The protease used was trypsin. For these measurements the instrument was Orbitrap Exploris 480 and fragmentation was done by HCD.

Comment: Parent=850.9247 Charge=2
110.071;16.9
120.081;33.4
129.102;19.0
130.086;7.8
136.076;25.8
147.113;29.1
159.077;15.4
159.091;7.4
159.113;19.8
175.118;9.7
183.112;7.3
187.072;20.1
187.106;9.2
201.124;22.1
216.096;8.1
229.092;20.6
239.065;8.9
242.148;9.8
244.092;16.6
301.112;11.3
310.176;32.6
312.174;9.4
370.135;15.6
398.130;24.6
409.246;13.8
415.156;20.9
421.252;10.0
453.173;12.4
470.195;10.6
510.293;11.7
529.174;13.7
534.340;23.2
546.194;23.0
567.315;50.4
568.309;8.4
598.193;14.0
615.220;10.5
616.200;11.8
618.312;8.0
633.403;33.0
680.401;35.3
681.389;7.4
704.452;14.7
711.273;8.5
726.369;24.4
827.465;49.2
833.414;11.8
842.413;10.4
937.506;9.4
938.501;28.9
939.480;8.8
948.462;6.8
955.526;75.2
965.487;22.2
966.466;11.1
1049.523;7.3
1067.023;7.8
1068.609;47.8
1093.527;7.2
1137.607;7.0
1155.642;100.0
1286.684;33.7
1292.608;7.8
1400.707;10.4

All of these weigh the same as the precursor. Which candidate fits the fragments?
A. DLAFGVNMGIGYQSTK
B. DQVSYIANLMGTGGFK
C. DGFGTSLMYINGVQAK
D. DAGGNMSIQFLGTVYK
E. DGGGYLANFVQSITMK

Candidate D: DAGGNMSIQFLGTVYK.

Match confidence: secure
Ions assigned:
- immonium F, 120.081
- y1-H2O, 129.102
- y1-NH3, 130.086
- immonium Y, 136.076
- y1, 147.113
- a2, 159.077
- internal SI-H2O, 183.112
- b2, 187.072
- internal SI, 201.124
- a3, 216.096
- internal GGN, 229.092
- internal IQ, 242.148
- b3, 244.092
- b4, 301.112
- y2, 310.176
- b5-NH3, 398.130
- y3, 409.246
- b5, 415.156
- y4, 510.293
- b6-NH3, 529.174
- b6, 546.194
- y5, 567.315
- b7-H2O, 615.220
- b7-NH3, 616.200
- y6, 680.401
- y7, 827.465
- precursor-NH3++, 842.413
- y8-H2O, 937.506
- y8-NH3, 938.501
- y8, 955.526
- y9, 1068.609
- y10, 1155.642
- y11, 1286.684
- b13, 1292.608